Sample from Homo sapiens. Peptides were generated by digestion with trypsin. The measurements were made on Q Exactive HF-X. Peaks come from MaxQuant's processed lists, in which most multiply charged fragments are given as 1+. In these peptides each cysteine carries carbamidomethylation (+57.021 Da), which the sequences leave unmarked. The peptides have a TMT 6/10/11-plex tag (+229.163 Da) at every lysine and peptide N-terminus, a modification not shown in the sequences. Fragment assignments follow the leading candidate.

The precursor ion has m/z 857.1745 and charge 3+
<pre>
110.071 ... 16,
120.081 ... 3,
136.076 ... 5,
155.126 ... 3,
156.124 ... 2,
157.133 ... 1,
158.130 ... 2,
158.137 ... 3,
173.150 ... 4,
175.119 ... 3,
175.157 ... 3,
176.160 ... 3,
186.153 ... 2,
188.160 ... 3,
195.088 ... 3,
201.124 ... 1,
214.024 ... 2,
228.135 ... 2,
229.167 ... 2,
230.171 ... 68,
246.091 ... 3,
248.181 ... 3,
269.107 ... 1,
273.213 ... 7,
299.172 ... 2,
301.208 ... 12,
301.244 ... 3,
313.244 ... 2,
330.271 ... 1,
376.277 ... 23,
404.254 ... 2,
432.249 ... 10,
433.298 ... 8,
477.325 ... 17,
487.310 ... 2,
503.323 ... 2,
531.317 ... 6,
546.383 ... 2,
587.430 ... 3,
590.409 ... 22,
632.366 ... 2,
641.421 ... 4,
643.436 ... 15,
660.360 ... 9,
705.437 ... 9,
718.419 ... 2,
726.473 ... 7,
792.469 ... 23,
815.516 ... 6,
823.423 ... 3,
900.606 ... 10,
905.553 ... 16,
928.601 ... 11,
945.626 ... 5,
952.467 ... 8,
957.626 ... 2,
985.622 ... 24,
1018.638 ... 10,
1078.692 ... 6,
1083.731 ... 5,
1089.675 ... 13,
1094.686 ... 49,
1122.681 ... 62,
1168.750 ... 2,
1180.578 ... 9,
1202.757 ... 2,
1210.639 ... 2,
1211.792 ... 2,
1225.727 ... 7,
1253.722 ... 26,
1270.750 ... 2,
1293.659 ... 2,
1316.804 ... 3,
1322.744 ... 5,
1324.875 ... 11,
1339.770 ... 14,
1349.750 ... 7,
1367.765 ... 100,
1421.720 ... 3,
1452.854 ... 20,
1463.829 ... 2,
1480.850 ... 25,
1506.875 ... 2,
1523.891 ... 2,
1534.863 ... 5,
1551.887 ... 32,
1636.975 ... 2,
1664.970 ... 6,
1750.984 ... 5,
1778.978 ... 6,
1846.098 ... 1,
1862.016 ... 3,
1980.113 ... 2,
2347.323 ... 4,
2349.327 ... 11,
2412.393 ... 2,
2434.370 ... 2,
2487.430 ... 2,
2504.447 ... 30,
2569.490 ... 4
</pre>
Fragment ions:
1367.765 → b(9)+
230.171 → tag ion
1122.681 → b(7)+
1094.686 → a(7)+
1551.887 → b(11)+
1253.722 → b(8)+
1480.850 → b(10)+
985.622 → b(6)+
376.277 → y(1)+
792.469 → y(5)+
590.409 → y(3)+
1452.854 → a(10)+
477.325 → y(2)+
905.553 → y(6)+
110.071 → H immonium
1339.770 → a(9)+
1089.675 → y(8)+
928.601 → b(5)+
1018.638 → y(7)+
900.606 → a(5)+
705.437 → y(4)+
1349.750 → b(9)-H2O+
1225.727 → a(8)+
1664.970 → b(12)+
815.516 → b(4)+
1534.863 → b(11)-NH3+
1316.804 → y(10)+
587.430 → b(1)+
195.088 → internal GH
246.091 → internal MN
1202.757 → y(9)+
1523.891 → a(11)+
1463.829 → b(10)-NH3+
299.172 → internal NIA
1980.113 → b(15)+
228.135 → internal NI
1636.975 → a(12)+
957.626 → a(6)+
269.107 → internal HM
201.124 → internal LS
Sequence: KNGGLGHMNIALLSDLTK
ID confidence: 99%
Formula: C105[13C]12H200N27[15N]3O31S
Calculated monoisotopic mass: 2568.5030 Da
Explained intensity: 70%
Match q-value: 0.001
Species: Homo sapiens
Observed mass: 2568.502 Da
Order not shown by the fragments: N2-G4